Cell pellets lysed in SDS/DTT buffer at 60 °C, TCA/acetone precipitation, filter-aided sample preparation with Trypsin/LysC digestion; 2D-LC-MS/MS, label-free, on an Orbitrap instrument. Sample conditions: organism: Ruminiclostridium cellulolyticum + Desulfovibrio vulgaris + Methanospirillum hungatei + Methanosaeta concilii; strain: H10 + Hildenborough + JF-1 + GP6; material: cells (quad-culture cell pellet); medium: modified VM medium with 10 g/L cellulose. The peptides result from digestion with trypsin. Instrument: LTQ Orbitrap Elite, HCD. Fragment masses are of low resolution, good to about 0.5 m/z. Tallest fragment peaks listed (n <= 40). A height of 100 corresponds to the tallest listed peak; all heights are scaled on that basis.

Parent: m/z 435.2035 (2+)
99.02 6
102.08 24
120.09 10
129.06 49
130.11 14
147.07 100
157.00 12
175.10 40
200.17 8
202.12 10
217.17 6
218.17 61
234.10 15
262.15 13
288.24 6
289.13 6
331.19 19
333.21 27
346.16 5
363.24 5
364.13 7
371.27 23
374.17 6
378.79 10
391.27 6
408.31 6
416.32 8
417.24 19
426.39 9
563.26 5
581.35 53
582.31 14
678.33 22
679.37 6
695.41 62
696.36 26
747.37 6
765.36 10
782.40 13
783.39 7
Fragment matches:
218.17: y2
333.21: y3
581.35: y5
695.41: y6
782.40: y7
175.10: b2
289.13: b3
129.06: y1-H2O
200.17: y2-H2O
416.32: y4-H2O
417.24: y4-NH3
563.26: y5-H2O
678.33: y6-NH3
765.36: y7-NH3
157.00: b2-H2O
408.31: a4
147.07: a2 or y1
426.39: precursor-H2O 2+
120.09: immonium F
582.31: y5 iso1
679.37: y6-NH3 iso1
696.36: y6 iso1
783.39: y7 iso1
Matches:
#1 SSNFTDAK (almost certain, 99%)
Modified residues: none
Molecular formula: C36H56N10O15
Calculated monoisotopic mass: 868.3927 Da
Cleavages seen: 5 of 7
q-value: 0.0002
Source protein: TPR repeat-containing protein (Ccel_0010, B8I3S1)
Position in protein: 219-226
Species: Ruminiclostridium cellulolyticum
Neutral mass: 868.392 Da